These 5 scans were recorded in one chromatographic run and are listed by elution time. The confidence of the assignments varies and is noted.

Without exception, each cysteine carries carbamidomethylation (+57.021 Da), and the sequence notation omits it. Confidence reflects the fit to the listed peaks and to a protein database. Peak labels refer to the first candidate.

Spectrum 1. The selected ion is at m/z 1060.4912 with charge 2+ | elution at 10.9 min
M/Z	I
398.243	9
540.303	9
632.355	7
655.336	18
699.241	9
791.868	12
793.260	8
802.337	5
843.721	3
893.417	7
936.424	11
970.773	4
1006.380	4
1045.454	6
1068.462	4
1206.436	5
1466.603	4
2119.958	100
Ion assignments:
* 398.243 = b5
* 632.355 = y5
* 655.336 = b8
* 936.424 = y8
* 2119.958 = precursor
Peptide call: ALAAAAADPESSESGCSLAWR (prob. 0.60)
Neutral mass: 2118.968 Da

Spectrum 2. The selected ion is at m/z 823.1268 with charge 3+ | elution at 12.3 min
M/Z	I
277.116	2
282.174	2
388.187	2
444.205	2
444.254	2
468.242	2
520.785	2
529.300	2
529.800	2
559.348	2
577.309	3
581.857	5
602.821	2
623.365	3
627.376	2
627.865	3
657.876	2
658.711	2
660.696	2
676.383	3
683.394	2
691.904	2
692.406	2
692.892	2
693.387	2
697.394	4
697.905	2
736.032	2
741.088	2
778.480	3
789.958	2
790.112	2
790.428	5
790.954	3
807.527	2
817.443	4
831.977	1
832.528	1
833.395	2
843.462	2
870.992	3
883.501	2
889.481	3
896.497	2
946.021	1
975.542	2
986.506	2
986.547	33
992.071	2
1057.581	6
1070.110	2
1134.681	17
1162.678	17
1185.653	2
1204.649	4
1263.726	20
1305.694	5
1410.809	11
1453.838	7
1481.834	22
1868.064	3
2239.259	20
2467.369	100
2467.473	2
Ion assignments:
* 468.242 = b5-H2O
* 520.785 = y10-NH3^2+
* 529.300 = y10^2+
* 529.800 = y10^2+ iso1
* 577.309 = y5
* 676.383 = y6
* 697.394 = b14-NH3^2+
* 789.958 = b16^2+
* 790.112 = y23^3+
* 790.428 = y7
* 817.443 = precursor-NH3^3+
* 870.992 = y17^2+
* 896.497 = b18^2+
* 946.021 = b19^2+
* 986.547 = y9
* 1057.581 = y10
* 1410.809 = b14
* 1453.838 = a15
* 1481.834 = b15
* 2239.259 = y22
* 2467.369 = precursor
Peptide call: VETGVLKPGMVVTVAPVNVTTEVK (prob. 0.90)
Modifications: none
Chemical formula: C110H191N27O34S
Neutral mass: 2466.359 Da

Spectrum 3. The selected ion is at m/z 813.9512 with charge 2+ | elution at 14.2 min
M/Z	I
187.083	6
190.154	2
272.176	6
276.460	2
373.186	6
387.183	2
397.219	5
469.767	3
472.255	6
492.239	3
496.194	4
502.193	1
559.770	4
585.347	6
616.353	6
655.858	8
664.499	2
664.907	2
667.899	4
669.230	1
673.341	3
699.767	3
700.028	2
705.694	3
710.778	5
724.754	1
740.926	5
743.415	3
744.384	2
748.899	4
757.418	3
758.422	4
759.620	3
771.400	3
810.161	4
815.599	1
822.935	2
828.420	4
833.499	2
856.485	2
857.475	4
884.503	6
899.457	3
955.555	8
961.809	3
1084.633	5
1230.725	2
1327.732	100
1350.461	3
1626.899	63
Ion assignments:
* 272.176 = a2
* 373.186 = internal PFQ
* 397.219 = b3
* 469.767 = y9-NH3^2+
* 472.255 = internal PFQV
* 655.858 = y12-NH3^2+
* 743.415 = y7
* 748.899 = y13-NH3^2+
* 757.418 = y13^2+
* 856.485 = y8
* 884.503 = b7
* 955.555 = y9
* 1327.732 = y12
* 1626.899 = precursor
Peptide call: LWPFQVINEAGKPK (prob. 0.90)
Modifications: none
Chemical formula: C78H119N19O19
Neutral mass: 1625.888 Da

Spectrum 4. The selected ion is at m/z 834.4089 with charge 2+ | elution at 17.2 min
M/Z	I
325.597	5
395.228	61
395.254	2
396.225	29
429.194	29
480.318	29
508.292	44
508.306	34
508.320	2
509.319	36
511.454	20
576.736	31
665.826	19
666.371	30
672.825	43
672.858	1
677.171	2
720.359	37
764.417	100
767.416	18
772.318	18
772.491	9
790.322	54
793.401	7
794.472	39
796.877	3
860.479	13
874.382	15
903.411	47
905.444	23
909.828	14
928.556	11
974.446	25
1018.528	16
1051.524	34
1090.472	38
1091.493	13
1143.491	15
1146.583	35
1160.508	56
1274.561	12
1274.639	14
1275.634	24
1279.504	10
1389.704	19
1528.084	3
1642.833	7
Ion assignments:
* 395.228 = b4
* 429.194 = internal DAIE
* 480.318 = a5
* 508.320 = b5
* 672.825 = y12^2+
* 720.359 = y13-H2O^2+
* 772.318 = y6-H2O
* 790.322 = y6
* 860.479 = b9-H2O
* 903.411 = y7
* 974.446 = y8
* 1143.491 = y10-NH3
* 1160.508 = y10
Peptide call: [Gln->pyro-Glu]-QVIALADAIEENQDR (prob. 0.90)
Modifications: cyclisation to pyroglutamate on the N-terminus
Chemical formula: C70H114N20O27
Neutral mass: 1666.803 Da

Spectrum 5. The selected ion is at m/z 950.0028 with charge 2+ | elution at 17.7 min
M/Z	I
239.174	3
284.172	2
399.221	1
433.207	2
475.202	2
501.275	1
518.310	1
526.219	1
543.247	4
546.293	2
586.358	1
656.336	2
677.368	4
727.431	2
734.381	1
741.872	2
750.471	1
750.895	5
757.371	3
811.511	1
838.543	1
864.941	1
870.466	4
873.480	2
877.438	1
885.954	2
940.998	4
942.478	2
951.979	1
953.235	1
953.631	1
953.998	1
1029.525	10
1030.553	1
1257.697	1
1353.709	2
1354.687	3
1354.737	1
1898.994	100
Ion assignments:
* 284.172 = y2
* 399.221 = b4
* 433.207 = internal GLDF
* 526.219 = y5-NH3
* 543.247 = y5
* 546.293 = b5
* 656.336 = y6
* 677.368 = y12^2+
* 750.895 = y13^2+
* 757.371 = b7
* 864.941 = y15^2+
* 870.466 = b8
* 940.998 = precursor-H2O^2+
* 1029.525 = y9
* 1353.709 = y12
* 1898.994 = precursor
Peptide call: LGLDFPNLPYLIDGSHK (prob. 0.90)
Modifications: none
Chemical formula: C89H135N21O25
Neutral mass: 1897.991 Da

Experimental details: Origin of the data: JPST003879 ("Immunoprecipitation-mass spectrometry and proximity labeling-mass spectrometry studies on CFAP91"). Source species: Mus musculus. Conditions of this sample: method: nanoLC-MS/MS, timsTOF Pro. Cleavage enzyme: trypsin.